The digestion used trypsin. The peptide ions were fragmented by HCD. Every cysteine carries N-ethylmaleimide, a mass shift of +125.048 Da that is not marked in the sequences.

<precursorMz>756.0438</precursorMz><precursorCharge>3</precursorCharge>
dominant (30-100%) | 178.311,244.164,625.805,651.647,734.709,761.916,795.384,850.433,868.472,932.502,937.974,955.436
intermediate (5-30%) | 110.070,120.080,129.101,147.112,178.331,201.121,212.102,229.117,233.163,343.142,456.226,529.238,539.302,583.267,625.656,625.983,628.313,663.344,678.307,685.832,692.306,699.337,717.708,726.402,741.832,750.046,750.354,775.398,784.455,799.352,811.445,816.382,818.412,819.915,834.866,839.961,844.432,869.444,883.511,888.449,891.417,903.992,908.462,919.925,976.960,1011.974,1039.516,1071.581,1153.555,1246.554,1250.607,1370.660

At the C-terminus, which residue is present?
Lysine, symbol K.

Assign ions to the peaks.
ion	m/z
y1	147.112
y2	244.164
y8	784.455
y9	883.511
y11++	539.302
y16++	819.915
y17++	869.444
y18++	937.974
y19+++	663.344
b4	529.238
b5	628.313
b11	1246.554
b12++	692.306
b13++	741.832
b14++	799.352
b15++	834.866
b16++	891.417
b17++	919.925
b18++	955.436
b19++	1011.974
y1-H2O	129.101
precursor-CH4SO+++	734.709
precursor-H2O+++	750.046
precursor-NH3+++	750.354
immonium H	110.070

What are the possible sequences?
DYIHVM(+15.99)DLADGHVDALGALPK, 99%